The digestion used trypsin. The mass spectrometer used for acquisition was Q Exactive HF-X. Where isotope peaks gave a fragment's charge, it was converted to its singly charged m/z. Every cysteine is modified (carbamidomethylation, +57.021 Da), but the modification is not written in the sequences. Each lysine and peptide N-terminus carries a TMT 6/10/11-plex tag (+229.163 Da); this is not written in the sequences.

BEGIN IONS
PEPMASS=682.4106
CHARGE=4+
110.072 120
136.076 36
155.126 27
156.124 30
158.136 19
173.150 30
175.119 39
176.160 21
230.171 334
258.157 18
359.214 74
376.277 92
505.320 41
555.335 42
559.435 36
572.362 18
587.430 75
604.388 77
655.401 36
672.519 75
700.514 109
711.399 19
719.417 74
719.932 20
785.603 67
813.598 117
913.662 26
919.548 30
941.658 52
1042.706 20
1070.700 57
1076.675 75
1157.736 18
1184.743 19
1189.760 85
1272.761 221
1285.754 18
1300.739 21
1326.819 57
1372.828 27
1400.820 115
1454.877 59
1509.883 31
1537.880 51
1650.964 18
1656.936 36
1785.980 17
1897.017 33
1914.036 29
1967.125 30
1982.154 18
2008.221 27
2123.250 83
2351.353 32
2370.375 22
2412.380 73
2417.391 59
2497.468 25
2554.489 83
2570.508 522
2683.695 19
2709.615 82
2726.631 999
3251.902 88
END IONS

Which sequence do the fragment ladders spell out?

The precursor at m/z 682.4106 with charge 4+ has a neutral mass of 2725.613 Da.

y series read C-terminus first; origin at water plus a proton (19.018):
y1 376.277: +357.259 = K(+229.16)
y2 505.320: +129.043 = E
y3 604.388: +99.068 = V
y4 719.417: +115.029 = D
y5 1076.675: +357.258 = K(+229.16)
y6 1189.760: +113.085 = L/I
y7 1326.819: +137.059 = H
y8 1454.877: +128.058 = Q
y10 1656.936: +202.059 = a gap (could be A + M, or D + S, in either order)
y11 1785.980: +129.044 = E
y12 1914.036: +128.056 = Q
The last y ion falls 812.58 short of MH+, which corresponds to a gap, not read here

The b series goes from the N-terminus, and its starting value is a proton (1.007):
b1 587.430: +586.423 = K(+229.16) with the terminal +229.16
b2 700.514: +113.084 = L/I
b3 813.598: +113.084 = L/I
b4 941.658: +128.060 = Q
b5 1070.700: +129.042 = E
b6 1157.736: +87.036 = S
b7 1272.761: +115.025 = D
b8 1400.820: +128.059 = Q
b9 1537.880: +137.060 = H
b10 1650.964: +113.084 = L/I
b11 2008.221: +357.257 = K(+229.16)
b12 2123.250: +115.029 = D
b14 2351.353: +228.103 = a gap (could be D + L/I, or E + V, or M + P, or N + N, in either order)
MH+ minus water minus the last b ion: 357.26 = K(+229.16)

Sequence matched: KLIQESDQHLKDVEK (theoretical mass 2725.615 Da). The steps do not tell L from I, so the letters chosen there are not shown by the ladders.

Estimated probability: 99%
Assignments:
| m/z | ion |
|---|---|
| 110.072 | imm. H |
| 230.171 | tag ion |
| 376.277 | y1 |
| 505.320 | y2 |
| 559.435 | a1 |
| 572.362 | int(KDV) |
| 587.430 | b1 |
| 604.388 | y3 |
| 655.401 | y7-NH3++ |
| 672.519 | a2 |
| 700.514 | b2 |
| 719.417 | y4 |
| 785.603 | a3 |
| 813.598 | b3 |
| 913.662 | a4 |
| 941.658 | b4 |
| 1042.706 | a5 |
| 1070.700 | b5 |
| 1076.675 | y5 |
| 1157.736 | b6 |
| 1189.760 | y6 |
| 1272.761 | b7 |
| 1326.819 | y7 |
| 1372.828 | a8 |
| 1400.820 | b8 |
| 1454.877 | y8 |
| 1509.883 | a9 |
| 1537.880 | b9 |
| 1650.964 | b10 |
| 1656.936 | y10 |
| 1785.980 | y11 |
| 1897.017 | y12-NH3 |
| 1914.036 | y12 |
| 2008.221 | b11 |
| 2123.250 | b12 |
| 2351.353 | b14 |
| 2726.631 | p |